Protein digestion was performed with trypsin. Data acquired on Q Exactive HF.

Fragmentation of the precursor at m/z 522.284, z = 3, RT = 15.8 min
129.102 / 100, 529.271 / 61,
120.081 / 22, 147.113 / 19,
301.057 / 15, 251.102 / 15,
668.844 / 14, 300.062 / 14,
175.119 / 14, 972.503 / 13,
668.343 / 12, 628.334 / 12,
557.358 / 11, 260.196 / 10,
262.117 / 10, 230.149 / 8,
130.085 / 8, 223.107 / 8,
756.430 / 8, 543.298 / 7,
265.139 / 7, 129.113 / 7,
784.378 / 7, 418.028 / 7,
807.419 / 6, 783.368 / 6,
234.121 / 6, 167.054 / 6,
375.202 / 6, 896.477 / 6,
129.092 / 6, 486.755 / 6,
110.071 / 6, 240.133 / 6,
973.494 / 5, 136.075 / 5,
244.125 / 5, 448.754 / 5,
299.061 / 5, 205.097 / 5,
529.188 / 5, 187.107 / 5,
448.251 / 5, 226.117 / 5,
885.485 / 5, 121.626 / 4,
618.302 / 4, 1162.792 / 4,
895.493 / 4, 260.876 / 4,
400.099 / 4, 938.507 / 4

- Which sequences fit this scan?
  TKSYLSEKVPQER
Confidence in the match: 99%

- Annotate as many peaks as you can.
  129.113	immonium R
136.075	immonium Y
175.119	y1
230.149	b2
265.139	y4++
486.755	y8++
529.271	y4
543.298	y9++
628.334	y5
668.343	y11++
668.844	y11++ iso1
756.430	y6
885.485	y7
972.503	y8

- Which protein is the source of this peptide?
  Uncharacterized protein (ASPBRDRAFT_119451, A0A1L9USW0), residues 273 to 285.

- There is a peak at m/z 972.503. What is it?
  m/z 972.503 is identified as y8, representing the last 8 residues (SEKVPQER), charge 1+.

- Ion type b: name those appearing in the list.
  b2.

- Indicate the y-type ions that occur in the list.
  y1, y4, y5, y6, y7, y8, y9 and y11.